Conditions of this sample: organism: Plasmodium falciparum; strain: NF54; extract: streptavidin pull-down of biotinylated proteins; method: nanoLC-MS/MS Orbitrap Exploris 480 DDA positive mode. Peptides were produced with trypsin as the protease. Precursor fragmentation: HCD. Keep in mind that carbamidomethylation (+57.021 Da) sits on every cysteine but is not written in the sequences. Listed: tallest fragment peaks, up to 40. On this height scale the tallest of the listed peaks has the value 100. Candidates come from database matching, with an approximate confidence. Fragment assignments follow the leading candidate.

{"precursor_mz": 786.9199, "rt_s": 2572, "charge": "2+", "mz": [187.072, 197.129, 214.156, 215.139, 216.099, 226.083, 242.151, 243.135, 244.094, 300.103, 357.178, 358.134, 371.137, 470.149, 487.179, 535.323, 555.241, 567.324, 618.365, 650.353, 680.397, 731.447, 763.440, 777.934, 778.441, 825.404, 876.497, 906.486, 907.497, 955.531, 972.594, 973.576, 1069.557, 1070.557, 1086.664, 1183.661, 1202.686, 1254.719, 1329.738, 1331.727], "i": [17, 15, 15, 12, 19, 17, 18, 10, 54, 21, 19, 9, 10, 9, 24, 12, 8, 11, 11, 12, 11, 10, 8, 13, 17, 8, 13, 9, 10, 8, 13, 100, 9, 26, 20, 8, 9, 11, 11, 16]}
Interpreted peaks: QI-CO internal = 214.156; EL-CO internal = 215.139; a2 = 216.099; b2-H2O = 226.083; QI internal = 242.151; EL internal = 243.135; b2 = 244.094; NEL internal = 357.178; b3 = 358.134; b4-NH3 = 470.149; b4 = 487.179; y4 = 535.323; y5 = 650.353; PLIDQI internal = 680.397; y6 = 763.440; y8 = 973.576; y9 = 1086.664; y11 = 1329.738
Proposed sequence: NENELPLIDQIFK (secure)
Chemical formula: C71H113N17O23
Theoretical neutral mass: 1571.8195 Da
Matched intensity: 58%
Order taken from the database: N1-E2, P6-L7, Q10-K13